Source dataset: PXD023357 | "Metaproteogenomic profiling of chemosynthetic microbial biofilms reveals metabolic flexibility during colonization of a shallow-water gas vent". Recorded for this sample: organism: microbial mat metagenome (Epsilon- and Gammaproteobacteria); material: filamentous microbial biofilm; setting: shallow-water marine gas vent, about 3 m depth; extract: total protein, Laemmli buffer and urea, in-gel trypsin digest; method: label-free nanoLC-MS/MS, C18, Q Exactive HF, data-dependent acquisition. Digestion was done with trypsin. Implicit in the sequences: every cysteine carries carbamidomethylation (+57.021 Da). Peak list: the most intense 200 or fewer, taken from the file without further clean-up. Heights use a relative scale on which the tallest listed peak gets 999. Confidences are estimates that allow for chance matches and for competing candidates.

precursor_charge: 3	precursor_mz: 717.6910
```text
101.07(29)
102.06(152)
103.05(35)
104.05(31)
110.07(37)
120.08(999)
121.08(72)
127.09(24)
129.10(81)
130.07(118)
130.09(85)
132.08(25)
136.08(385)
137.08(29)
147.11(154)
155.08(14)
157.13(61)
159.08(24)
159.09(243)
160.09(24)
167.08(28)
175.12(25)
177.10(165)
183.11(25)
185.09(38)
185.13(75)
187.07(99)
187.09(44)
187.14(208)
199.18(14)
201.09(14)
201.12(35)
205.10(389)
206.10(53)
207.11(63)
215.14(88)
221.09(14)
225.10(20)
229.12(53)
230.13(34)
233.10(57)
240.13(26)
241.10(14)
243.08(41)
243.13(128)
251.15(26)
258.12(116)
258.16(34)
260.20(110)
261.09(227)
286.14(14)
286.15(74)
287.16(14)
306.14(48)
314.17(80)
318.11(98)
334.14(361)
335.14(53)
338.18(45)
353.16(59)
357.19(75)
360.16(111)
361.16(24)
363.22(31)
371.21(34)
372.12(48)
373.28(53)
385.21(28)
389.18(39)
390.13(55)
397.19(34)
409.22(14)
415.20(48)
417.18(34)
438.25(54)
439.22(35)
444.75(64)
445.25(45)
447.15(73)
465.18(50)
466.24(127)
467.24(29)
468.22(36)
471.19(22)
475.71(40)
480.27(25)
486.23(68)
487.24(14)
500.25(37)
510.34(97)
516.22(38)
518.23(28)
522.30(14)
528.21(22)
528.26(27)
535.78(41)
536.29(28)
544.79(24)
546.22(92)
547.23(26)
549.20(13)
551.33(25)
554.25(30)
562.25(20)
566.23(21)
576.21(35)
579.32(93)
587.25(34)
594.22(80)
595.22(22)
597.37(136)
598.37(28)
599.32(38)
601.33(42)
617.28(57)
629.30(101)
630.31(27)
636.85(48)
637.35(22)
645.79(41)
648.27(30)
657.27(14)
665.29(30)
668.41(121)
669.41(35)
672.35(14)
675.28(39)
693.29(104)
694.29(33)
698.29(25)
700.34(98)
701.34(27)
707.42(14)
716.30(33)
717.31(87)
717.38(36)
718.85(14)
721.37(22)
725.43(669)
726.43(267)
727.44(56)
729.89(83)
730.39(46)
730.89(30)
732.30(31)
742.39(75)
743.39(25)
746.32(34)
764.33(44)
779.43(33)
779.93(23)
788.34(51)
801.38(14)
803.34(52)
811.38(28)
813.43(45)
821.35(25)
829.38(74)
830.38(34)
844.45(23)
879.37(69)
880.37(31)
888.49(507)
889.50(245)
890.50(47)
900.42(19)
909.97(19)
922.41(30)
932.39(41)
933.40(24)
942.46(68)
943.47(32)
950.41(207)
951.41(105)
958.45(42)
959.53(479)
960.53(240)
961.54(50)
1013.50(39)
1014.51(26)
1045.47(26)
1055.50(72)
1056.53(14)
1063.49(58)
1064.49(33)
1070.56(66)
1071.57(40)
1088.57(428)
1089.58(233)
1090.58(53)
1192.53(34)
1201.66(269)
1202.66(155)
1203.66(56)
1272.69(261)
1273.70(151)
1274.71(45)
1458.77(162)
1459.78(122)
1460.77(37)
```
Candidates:
1. FGEMEVWALEAYGASHILK 0.99
PTMs: none
Elemental formula: C100H147N23O28S
Theoretical neutral mass: 2150.0507 Da
Mass error: +0.2 ppm
Share of listed intensity explained: 81%
Bonds covered: 17 of 18
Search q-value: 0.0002
Precursor neutral mass: 2150.051 Da
Annotation: imm(E) (102.06) | imm(M) (104.05) | imm(H) (110.07) | imm(F) (120.08) | imm(F) 13C (121.08) | y1-H2O (129.10) | y1-NH3 (130.09) | imm(Y) (136.08) | imm(Y) 13C (137.08) | y1 (147.11) | AL-CO internal (157.13) | AS internal (159.08) | imm(W) (159.09) | imm(W) 13C (160.09) | a2 (177.10) | AL internal (185.13) | GE internal (187.07) | b2-H2O (187.09) | y3 2+ (187.14) | EA internal (201.09) | EV-CO internal (201.12) | b2 (205.10) | b2 13C (206.10) | LE-CO internal (215.14) | YG internal (221.09) | SH internal (225.10) | EV internal (229.12) | WA-CO internal (230.13) | EM-CO internal (233.10) | EM-H2O internal (243.08) | LE internal (243.13) | HI internal (251.15) | WA internal (258.12) | VW-CO internal (258.16) | y2 (260.20) | EM internal (261.09) | VW internal (286.15) | VW internal 13C (287.16) | a3 (306.14) | ALE internal (314.17) | GEM internal (318.11) | b3 (334.14) | b3 13C (335.14) | SHI internal (338.18) | GASH internal (353.16) | VWA internal (357.19) | MEV internal (360.16) | MEV internal 13C (361.16) | y7 2+ (363.22) | WAL internal (371.21) | EME-H2O internal (372.12) | y3 (373.28) | ALEA internal (385.21) | EME internal (390.13) | EVW-H2O internal (397.19) | ASHI internal (409.22) | EVW internal (415.20) | y8 2+ (444.75) | y8 2+ 13C (445.25) | GEME internal (447.15) | b4 (465.18) | y9 2+ (480.27) | EVWA internal (486.23) | EVWA internal 13C (487.24) | WALE internal (500.25) | y4 (510.34) | y10-H2O 2+ (535.78) | y10-H2O 2+ 13C (536.29) | y10 2+ (544.79) | a5 (566.23) | b5-H2O (576.21) | b5 (594.22) | b5 13C (595.22) | y5 (597.37) | y5 13C (598.37) | y11 2+ (601.33) | y12 2+ (636.85) | y12 2+ 13C (637.35) | a6 (665.29) | y6 (668.41) | y6 13C (669.41) | b6-H2O (675.28) | b6 (693.29) | b6 13C (694.29) | y7-H2O (707.42) | y13-NH3 2+ (721.37) | y7 (725.43) | y7 13C (726.43) | y7 13C2 (727.44) | y13 2+ (729.89) | y13 2+ 13C (730.39) | y13 2+ 13C2 (730.89) | y14 2+ (779.43) | y14 2+ 13C (779.93) | b7 (879.37) | b7 13C (880.37) | y8 (888.49) | y8 13C (889.50) | y8 13C2 (890.50) | a8 (922.41) | b8-H2O (932.39) | b8-H2O 13C (933.40) | b8 (950.41) | b8 13C (951.41) | y9 (959.53) | y9 13C (960.53) | y9 13C2 (961.54) | b9-H2O (1045.47) | b9 (1063.49) | b9 13C (1064.49) | y10-H2O (1070.56) | y10-H2O 13C (1071.57) | y10 (1088.57) | y10 13C (1089.58) | y10 13C2 (1090.58) | b10 (1192.53) | y11 (1201.66) | y11 13C (1202.66) | y11 13C2 (1203.66) | y12 (1272.69) | y12 13C (1273.70) | y12 13C2 (1274.71) | y13 (1458.77) | y13 13C (1459.78) | y13 13C2 (1460.77)